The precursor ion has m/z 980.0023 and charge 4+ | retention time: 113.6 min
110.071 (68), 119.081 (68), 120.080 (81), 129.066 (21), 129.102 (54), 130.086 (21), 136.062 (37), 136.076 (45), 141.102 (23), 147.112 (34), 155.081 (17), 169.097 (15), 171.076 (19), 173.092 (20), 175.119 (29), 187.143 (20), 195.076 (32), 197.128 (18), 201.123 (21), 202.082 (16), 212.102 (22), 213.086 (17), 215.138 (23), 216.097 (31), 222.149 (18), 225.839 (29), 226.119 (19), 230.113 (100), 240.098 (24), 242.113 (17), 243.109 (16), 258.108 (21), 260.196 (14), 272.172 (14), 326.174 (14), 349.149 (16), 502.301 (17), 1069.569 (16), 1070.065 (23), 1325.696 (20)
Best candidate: TQMNSFLLSTASQQEIATLDNK(cam)IHETIETINQLK
Reliability: 25%
Alternatives: TQMNSFLLSTASQQEIATLD(cam)NKIHETIETINQLK 5%; other 70%
Peak labels, taking the likeliest candidate:
147.112: y1
260.196: y2
502.301: y4
1325.696: y11
1069.569: y18++
230.113: b2
129.102: y1-H2O
130.086: y1-NH3
212.102: b2-H2O
213.086: b2-NH3
349.149: int(NSF)
110.071: Imm-H
120.080: Imm-F
1070.065: y18++ isotope

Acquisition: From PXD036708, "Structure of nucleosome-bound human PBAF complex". Material from Homo sapiens was analysed. Conditions of this sample: strain: Expi293F; material: purified recombinant PBAF complex bound to acetylated nucleosome; treatment: DSS cross-linking with ADP-BeF3. Proteolysis: trypsin. Acquired on Q Exactive with HCD.